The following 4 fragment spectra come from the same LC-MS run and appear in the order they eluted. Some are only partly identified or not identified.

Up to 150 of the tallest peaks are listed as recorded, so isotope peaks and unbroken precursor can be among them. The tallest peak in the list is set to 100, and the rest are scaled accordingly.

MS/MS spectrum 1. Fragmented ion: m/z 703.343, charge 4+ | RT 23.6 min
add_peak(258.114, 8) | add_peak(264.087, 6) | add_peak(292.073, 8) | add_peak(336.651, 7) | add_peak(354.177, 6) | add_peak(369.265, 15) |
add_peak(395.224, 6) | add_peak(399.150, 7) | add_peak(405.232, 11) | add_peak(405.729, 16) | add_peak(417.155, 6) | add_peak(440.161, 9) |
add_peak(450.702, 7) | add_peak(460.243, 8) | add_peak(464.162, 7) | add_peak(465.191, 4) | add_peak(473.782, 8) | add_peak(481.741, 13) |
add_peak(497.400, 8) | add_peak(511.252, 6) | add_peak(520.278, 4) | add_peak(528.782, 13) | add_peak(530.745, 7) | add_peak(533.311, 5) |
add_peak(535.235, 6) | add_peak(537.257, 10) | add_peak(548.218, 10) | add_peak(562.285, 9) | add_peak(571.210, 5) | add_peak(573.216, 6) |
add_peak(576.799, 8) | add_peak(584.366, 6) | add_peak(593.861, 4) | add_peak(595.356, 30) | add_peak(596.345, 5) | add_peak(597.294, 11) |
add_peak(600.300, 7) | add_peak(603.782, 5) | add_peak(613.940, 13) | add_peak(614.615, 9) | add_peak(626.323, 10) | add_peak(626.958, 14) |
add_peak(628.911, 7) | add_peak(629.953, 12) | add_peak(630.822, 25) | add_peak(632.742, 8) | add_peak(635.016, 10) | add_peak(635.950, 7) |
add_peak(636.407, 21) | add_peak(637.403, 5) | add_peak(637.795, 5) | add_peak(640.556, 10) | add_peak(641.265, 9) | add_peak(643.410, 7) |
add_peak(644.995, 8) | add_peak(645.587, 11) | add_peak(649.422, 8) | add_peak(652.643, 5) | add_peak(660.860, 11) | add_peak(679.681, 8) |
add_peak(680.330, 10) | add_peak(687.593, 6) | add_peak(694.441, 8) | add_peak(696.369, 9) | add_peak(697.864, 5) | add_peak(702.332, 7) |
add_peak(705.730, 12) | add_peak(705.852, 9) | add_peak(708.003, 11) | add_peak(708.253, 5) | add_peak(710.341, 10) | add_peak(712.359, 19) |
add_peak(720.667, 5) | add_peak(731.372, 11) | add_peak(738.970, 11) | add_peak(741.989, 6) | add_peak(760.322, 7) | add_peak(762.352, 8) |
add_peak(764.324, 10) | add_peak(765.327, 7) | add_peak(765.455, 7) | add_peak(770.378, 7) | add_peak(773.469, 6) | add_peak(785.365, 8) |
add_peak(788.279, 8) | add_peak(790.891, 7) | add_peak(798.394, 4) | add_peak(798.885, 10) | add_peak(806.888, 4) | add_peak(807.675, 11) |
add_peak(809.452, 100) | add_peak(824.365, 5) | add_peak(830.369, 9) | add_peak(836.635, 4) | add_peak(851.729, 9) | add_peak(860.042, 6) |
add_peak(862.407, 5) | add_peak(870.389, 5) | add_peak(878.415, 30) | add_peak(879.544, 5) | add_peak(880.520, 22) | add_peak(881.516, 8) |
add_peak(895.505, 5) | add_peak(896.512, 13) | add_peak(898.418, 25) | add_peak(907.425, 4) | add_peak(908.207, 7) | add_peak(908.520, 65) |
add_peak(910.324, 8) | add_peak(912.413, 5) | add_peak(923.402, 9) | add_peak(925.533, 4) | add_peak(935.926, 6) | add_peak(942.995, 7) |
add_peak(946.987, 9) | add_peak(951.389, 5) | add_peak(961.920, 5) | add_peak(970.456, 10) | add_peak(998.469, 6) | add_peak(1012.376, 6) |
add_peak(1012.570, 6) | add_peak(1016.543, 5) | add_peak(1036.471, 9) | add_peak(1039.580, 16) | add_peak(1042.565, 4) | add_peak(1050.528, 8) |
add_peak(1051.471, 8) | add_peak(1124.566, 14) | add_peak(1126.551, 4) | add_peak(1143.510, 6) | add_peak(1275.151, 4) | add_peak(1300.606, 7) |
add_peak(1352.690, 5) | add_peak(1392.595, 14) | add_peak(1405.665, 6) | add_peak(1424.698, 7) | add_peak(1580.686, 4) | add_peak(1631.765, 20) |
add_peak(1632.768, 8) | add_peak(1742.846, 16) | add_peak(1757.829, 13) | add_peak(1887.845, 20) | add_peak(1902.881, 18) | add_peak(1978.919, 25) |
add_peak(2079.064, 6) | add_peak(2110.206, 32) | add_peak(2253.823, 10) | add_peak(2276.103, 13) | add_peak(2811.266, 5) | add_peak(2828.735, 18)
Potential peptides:
* LVRPEVDVM[+15.9949]C[+57.0215]TAFH[+15.9949]DNEETFLKK (less likely, 30%)
* none of these (more likely than not, 70%)
Marked peaks:
636.407	y5
765.455	y6
562.285	y9^2
712.359	y11^2
798.394	y13^2
878.415	y14^2
369.265	b3
595.356	b5
809.452	b7
405.232	b7^2
908.520	b8
1405.665	y11-H2O

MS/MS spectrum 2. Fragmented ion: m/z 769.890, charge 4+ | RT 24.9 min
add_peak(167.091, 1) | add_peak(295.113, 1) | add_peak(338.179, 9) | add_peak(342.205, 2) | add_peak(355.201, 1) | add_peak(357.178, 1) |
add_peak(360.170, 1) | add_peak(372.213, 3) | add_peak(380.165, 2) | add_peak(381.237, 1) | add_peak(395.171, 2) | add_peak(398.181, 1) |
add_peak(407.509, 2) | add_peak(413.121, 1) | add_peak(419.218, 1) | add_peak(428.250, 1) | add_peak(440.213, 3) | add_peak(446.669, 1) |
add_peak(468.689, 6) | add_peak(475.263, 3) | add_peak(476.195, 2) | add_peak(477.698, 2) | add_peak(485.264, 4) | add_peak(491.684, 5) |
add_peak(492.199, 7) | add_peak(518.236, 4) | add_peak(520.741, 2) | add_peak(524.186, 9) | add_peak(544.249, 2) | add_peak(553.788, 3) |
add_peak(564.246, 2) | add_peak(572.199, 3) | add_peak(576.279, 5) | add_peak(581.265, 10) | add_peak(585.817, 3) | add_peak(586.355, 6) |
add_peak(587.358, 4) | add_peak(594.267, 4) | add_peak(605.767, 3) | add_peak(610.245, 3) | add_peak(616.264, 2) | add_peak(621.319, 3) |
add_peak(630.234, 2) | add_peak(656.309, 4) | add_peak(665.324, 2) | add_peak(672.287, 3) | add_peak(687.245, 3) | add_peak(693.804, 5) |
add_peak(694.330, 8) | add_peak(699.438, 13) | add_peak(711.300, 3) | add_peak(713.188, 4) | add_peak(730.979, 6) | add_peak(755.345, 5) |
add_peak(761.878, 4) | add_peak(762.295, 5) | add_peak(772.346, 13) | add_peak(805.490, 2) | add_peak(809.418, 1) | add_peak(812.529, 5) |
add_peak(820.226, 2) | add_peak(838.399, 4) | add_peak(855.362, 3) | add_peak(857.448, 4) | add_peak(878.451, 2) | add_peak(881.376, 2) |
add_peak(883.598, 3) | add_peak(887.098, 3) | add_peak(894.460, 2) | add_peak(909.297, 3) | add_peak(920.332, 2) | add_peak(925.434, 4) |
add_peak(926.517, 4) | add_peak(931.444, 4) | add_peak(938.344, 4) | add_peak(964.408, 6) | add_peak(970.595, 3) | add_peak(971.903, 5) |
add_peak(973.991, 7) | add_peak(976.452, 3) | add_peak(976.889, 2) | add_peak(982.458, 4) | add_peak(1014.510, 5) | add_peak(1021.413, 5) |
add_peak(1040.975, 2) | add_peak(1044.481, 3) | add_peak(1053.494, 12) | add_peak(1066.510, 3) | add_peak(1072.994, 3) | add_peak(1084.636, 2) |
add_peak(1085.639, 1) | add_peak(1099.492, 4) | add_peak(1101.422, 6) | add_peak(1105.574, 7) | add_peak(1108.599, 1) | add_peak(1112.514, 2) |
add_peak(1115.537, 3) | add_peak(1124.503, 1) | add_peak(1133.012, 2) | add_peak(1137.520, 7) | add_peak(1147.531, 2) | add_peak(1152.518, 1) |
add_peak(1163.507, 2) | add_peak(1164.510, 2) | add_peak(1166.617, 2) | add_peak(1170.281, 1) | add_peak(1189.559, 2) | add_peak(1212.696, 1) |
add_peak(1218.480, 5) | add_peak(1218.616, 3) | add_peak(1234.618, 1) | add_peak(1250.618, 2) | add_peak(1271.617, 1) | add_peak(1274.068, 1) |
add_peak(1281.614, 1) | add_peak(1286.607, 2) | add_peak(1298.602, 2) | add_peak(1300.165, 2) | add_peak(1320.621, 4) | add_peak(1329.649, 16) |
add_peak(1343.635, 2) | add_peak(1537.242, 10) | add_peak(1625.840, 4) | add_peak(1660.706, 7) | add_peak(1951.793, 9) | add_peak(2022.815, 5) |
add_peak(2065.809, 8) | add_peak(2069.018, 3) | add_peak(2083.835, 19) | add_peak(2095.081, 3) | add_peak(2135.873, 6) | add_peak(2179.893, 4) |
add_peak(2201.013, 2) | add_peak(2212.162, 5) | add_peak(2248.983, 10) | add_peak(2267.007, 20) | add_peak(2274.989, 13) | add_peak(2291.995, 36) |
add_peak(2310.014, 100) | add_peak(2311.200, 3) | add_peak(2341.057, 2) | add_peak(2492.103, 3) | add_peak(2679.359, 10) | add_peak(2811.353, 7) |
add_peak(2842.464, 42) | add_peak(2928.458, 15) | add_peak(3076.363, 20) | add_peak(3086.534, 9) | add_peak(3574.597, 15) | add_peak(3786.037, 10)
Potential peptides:
* FSYSSGHVHLSSENK[+57.0215]FQNSAILTIQPK (less likely, 15%)
* FSYSSGHVHLSSE[+57.0215]NKFQNSAILTIQPK (less likely, 10%)
* FSYSSGHVH[+57.0215]LSSENKFQNSAILTIQPK (less likely, 10%)
* none of these (more likely than not, 65%)
The site of the modification is ambiguous.
Marked peaks for the leading candidate:
586.355	y5
699.438	y6
812.529	y7
970.595	y9
1084.636	y10
1212.696	y11
2212.162	y19
2311.200	y20
2679.359	y24
2842.464	y25
1115.537	b10
1133.012	b20^2
1189.559	b21^2
355.201	y3-NH3
380.165	b3-H2O
1124.503	b20-NH3^2
587.358	y5 isotope
1085.639	y10 isotope

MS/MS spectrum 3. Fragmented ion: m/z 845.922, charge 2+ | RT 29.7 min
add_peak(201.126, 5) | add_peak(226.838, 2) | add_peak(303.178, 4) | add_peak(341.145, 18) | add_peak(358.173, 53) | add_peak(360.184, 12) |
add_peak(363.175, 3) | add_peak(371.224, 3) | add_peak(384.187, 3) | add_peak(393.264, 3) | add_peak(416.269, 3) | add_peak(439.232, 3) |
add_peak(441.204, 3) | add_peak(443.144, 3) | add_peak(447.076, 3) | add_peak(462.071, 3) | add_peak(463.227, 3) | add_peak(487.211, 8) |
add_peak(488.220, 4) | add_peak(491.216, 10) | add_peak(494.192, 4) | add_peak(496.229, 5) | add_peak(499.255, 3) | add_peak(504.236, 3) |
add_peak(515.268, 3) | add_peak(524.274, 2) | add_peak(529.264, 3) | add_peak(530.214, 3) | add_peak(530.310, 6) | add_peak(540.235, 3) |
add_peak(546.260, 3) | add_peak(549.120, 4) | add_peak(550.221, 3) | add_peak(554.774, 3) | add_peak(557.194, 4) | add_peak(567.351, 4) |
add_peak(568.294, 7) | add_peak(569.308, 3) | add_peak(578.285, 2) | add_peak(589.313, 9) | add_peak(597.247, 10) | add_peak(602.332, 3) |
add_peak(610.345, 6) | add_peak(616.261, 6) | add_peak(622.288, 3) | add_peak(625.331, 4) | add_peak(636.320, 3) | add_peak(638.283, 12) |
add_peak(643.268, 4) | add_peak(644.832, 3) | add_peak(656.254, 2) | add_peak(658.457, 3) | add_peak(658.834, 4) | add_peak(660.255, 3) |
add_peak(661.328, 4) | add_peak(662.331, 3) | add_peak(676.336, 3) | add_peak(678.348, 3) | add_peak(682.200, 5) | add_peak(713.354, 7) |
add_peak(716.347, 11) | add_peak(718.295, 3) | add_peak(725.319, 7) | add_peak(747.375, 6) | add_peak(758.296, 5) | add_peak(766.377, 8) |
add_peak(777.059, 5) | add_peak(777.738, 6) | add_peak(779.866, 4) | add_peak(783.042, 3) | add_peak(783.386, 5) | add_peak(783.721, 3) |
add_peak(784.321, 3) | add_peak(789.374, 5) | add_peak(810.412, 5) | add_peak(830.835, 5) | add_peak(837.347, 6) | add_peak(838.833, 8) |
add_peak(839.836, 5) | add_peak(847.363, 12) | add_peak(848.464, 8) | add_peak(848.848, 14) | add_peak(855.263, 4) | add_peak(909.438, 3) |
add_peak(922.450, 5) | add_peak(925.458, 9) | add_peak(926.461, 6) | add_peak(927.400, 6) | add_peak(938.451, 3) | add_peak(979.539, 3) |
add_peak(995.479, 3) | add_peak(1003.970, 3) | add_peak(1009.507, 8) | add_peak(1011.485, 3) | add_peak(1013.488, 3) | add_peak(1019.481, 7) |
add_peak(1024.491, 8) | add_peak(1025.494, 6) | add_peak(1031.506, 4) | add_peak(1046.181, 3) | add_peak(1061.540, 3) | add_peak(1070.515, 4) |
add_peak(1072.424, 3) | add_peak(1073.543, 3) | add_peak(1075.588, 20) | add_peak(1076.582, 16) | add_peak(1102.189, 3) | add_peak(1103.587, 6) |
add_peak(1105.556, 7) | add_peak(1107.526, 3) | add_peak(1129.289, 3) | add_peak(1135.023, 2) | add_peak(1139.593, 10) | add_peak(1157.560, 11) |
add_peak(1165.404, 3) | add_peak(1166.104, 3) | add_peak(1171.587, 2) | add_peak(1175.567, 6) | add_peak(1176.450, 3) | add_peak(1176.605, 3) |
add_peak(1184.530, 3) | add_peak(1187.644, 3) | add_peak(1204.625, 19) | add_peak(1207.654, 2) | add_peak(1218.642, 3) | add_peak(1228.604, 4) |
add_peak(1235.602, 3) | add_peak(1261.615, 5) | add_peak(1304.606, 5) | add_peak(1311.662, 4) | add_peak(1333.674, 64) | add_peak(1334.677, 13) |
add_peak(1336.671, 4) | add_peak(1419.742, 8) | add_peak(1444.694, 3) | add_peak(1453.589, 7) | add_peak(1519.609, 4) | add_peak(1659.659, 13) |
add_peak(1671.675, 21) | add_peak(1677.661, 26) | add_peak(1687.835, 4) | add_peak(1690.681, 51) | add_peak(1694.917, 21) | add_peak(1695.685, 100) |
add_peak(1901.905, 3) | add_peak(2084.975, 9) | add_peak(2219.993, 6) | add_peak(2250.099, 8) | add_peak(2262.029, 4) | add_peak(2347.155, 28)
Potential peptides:
* VFDEFKPLVEEPQN (more likely than not, 80%)
* none of these (less likely, 20%)
Marked peaks:
358.173	y3
487.211	y4
616.261	y5
925.458	y8
1444.694	y12
491.216	b4
638.283	b5
766.377	b6
1075.588	b9
1204.625	b10
1333.674	b11
341.145	y3-NH3
810.412	y7-H2O
1311.662	y11-H2O
658.834	b11-NH3^2
926.461	y8 isotope
1076.582	b9 isotope
1334.677	b11 isotope

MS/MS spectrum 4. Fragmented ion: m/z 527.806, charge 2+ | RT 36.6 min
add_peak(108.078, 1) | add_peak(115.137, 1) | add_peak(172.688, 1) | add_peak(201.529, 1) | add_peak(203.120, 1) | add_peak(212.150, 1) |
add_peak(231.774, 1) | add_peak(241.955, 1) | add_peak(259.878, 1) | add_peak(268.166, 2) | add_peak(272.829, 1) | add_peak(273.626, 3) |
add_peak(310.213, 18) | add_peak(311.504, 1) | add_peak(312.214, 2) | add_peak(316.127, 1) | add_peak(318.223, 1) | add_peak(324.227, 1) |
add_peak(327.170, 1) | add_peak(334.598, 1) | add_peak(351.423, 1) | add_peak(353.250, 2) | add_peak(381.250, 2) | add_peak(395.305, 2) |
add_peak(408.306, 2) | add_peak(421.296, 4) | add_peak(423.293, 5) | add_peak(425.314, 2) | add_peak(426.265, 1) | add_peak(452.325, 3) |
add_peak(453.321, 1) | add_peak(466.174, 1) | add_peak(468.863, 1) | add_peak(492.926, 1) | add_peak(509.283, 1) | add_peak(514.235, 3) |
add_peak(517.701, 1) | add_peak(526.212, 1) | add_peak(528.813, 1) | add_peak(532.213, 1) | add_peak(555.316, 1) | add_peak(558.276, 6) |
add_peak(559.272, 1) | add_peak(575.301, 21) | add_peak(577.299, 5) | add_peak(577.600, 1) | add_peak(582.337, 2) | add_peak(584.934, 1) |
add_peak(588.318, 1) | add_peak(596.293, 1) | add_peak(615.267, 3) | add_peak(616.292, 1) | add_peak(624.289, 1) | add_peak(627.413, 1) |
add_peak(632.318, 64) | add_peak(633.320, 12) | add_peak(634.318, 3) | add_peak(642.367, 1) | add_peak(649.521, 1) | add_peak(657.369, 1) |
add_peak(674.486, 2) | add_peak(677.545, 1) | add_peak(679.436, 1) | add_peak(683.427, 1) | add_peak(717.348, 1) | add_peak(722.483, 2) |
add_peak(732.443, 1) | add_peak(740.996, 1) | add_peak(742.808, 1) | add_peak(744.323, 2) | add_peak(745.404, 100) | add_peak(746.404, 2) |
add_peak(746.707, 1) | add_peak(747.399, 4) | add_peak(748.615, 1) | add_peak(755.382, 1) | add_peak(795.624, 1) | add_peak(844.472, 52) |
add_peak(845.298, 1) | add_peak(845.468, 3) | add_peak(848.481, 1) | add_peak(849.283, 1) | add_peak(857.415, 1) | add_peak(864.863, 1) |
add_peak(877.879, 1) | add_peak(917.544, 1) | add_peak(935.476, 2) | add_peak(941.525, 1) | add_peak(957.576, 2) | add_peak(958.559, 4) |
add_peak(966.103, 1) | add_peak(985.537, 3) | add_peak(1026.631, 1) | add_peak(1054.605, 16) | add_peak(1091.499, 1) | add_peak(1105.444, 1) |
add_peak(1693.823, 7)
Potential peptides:
* PLVLGPTAMR (highly likely, 90%)
Marked peaks:
575.301	y5
632.318	y6
745.404	y7
844.472	y8
310.213	b3
423.293	b4
558.276	y5-NH3
395.305	a4
1054.605	p
268.166	internal LGP
633.320	y6 isotope
634.318	y6 2nd isotope
746.404	y7 isotope
845.468	y8 isotope

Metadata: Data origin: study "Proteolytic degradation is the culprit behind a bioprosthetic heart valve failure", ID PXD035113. The specimen is from Homo sapiens. Enzyme: trypsin. The measurements were made on maXis.